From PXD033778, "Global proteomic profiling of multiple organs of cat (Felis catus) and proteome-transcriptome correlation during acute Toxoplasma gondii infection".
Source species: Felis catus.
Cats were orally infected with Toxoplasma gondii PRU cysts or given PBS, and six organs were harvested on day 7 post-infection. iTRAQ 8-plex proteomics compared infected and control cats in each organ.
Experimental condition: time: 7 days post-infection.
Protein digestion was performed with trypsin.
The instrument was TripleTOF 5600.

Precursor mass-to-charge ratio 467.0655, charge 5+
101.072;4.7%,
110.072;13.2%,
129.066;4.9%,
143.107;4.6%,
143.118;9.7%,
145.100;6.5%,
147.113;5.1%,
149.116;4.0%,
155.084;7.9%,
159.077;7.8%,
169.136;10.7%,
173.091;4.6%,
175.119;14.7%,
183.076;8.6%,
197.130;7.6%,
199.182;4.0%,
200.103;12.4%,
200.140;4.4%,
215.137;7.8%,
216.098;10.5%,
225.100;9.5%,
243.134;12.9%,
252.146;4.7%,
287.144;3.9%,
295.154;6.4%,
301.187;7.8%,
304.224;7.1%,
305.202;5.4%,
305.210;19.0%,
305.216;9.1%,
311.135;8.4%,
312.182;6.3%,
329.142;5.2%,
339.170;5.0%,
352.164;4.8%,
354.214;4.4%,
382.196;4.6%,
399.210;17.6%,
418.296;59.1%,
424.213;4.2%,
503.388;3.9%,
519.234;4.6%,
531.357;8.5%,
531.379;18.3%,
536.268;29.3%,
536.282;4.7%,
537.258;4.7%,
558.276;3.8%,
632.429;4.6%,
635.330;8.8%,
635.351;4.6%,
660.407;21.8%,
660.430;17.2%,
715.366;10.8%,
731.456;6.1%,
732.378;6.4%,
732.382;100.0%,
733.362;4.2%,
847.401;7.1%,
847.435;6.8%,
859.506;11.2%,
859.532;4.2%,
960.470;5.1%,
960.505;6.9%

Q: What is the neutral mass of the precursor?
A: M = (m/z − 1.00728) × 5 = 2330.291 Da.

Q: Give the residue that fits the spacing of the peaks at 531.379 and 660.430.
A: The two peaks differ by 129.051; this matches glutamate (E), residue mass 129.043.

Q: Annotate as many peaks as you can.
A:
mz,ion
175.119,y1 +R
312.182,y2 +H
399.210,y3 +S
536.268,y4 +H
635.330,y5 +V
732.382,y6 +P
847.401,y7 +D
424.213,y7++
960.505,y8 +I
418.296,b1 +(itraq8)-L
531.379,b2 +L
660.430,b3 +E
731.456,b4 +A
859.506,b5 +Q
295.154,y2-NH3
519.234,y4-NH3
715.366,y6-NH3
503.388,a2
632.429,a3
159.077,internal TG
173.091,internal AT
197.130,internal PV
200.103,internal AQ
215.137,internal LE-CO
216.098,internal TGG
225.100,internal HS
243.134,internal LE
558.276,internal PVHSH
101.072,immonium Q
110.072,immonium H
305.210,cleaved tag

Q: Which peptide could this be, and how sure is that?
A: (itraq8)-LLEAQIATGGIIDPVHSHR
Confidence in the match: confident, 99%
Alternatives: -

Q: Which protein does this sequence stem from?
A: Epiplakin 1 (EPPK1, A0ABI7VST6), residues 723 to 741; it is shared, with other genes numbering 1.

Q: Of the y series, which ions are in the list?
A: y1, y2, y3, y4, y5, y6, y7 and y8.

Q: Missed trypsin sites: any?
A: Zero missed sites.